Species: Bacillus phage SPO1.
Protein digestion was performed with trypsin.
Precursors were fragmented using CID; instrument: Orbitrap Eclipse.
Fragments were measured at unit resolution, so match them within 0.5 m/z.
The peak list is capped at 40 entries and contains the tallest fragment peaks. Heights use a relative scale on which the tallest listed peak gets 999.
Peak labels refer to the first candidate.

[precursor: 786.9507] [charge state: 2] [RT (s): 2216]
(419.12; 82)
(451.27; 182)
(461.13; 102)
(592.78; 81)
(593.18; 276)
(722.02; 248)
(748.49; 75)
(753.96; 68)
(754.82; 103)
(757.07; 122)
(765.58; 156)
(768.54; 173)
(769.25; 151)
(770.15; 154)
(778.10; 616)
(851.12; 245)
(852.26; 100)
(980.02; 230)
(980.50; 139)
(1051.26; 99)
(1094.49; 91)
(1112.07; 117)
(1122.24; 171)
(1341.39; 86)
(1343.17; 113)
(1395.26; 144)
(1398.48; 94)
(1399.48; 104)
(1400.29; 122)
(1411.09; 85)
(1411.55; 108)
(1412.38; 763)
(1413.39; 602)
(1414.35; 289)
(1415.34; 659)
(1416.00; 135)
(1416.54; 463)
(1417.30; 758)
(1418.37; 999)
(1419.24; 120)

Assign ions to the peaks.
* 593.18 = y3
* 461.13 = b1
* 980.02 = b5
* 1051.26 = b6
* 1122.24 = b7
* 722.02 = b3 or y4
* 851.12 = y5 or b4
* 778.10 = parent-18^2+

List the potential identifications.
(+304.21)-RFNEEAAK(+304.21)
Estimated confidence: almost certain

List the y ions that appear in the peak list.
y3.